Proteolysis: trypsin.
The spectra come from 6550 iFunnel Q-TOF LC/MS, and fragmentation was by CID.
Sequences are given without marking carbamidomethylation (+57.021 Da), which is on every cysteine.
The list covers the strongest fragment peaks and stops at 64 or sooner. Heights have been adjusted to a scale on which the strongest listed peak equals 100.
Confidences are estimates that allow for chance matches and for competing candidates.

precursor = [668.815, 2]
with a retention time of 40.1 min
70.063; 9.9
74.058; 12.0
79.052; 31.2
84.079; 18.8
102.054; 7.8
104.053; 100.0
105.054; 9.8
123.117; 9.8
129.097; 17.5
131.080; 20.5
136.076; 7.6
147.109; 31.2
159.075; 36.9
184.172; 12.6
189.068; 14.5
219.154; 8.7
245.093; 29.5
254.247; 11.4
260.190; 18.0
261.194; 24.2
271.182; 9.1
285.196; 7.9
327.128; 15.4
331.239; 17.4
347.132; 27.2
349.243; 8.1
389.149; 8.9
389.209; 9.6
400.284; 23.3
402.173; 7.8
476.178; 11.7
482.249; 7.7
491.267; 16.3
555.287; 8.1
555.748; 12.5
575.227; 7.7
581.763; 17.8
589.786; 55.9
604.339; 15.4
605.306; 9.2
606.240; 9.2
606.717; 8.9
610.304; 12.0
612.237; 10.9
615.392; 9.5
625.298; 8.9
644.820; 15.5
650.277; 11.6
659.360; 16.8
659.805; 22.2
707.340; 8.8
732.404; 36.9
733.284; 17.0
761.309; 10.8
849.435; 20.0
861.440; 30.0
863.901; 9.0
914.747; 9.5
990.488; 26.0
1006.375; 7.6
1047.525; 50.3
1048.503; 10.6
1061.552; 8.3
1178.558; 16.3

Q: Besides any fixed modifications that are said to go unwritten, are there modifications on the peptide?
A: No, none.

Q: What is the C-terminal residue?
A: Lysine (K).

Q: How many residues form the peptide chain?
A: Peptide length = 12 residues.

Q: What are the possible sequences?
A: SAMGEEQICALK
Estimated confidence: high

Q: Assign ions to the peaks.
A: immonium E 102.054, immonium M 104.053, a2 131.080, b2 159.075, MG internal 189.068, y3 331.239, b4 347.132, AMGE internal 389.149, b5 476.178, y4 491.267, y10++ 589.786, y5 604.339, y11++ 625.298, precursor-H2O++ 659.805, y6 732.404, b7 733.284, y7 861.440, y8 990.488, y9 1047.525, y10 1178.558